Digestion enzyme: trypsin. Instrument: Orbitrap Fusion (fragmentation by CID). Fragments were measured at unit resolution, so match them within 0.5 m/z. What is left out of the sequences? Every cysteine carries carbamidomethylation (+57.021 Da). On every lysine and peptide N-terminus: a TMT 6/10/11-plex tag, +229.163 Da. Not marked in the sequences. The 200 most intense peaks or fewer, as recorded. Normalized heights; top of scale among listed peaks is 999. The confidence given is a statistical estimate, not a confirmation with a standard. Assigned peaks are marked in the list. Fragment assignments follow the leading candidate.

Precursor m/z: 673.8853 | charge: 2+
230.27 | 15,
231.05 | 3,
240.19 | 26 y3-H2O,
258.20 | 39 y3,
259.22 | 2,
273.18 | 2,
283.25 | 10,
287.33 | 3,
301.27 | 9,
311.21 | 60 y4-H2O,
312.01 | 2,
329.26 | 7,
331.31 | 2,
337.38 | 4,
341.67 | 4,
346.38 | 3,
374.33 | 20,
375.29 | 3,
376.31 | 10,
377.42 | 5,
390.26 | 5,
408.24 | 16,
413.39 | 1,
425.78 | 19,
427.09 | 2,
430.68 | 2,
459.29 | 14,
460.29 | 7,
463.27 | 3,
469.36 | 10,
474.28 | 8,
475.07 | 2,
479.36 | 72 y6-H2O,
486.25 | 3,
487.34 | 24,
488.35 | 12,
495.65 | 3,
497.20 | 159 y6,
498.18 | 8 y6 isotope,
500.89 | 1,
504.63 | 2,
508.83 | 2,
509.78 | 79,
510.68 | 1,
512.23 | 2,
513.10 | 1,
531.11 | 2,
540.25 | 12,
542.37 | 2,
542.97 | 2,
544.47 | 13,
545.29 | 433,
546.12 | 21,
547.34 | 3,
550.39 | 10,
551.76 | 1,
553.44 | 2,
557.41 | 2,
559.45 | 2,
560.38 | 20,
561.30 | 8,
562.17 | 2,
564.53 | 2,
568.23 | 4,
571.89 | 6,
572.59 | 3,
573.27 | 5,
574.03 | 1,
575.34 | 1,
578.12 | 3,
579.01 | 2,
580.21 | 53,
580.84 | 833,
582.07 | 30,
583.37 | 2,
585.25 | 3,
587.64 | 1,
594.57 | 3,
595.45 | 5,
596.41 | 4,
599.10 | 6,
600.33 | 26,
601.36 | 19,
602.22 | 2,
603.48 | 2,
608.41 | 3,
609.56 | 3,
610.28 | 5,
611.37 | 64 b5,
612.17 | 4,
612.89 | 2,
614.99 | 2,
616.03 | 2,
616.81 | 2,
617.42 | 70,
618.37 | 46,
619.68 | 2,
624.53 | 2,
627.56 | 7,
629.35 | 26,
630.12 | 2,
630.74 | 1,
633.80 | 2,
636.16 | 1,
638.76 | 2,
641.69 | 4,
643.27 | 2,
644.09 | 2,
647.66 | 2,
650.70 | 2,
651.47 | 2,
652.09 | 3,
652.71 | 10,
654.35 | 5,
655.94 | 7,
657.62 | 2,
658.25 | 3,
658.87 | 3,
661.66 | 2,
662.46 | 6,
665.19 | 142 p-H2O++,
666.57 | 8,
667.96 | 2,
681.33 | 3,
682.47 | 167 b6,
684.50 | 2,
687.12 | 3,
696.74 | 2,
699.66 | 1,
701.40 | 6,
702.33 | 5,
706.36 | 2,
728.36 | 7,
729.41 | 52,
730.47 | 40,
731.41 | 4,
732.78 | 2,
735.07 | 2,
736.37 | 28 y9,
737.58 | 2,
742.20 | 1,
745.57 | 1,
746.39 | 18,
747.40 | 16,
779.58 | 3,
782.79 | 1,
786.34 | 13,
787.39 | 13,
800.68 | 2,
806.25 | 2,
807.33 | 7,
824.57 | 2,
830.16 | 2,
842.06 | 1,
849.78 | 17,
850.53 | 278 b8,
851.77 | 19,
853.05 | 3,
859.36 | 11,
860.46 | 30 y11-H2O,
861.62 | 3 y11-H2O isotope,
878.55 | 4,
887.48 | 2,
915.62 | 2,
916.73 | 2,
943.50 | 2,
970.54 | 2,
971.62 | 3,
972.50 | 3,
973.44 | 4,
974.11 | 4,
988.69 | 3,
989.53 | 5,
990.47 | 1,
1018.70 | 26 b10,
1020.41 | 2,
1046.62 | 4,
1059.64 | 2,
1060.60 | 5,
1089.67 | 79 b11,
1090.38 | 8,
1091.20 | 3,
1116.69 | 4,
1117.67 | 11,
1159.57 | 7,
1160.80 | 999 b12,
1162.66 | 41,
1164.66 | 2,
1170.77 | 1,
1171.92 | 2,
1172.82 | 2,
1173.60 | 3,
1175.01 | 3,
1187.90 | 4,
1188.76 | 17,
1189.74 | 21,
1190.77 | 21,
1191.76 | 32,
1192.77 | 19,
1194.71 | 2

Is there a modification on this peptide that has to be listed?
None to report.

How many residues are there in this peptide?
Number of residues: 14.

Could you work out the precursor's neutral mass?
The calculation (m/z − 1.00728) × 2 returns 1345.756 Da.

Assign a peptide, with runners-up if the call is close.
1. APAAAAPAPAAAPA | 0.99

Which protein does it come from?
peptidylprolyl isomerase (PAPYR_3419, A0ABQ8UMI2), residues 874 to 887.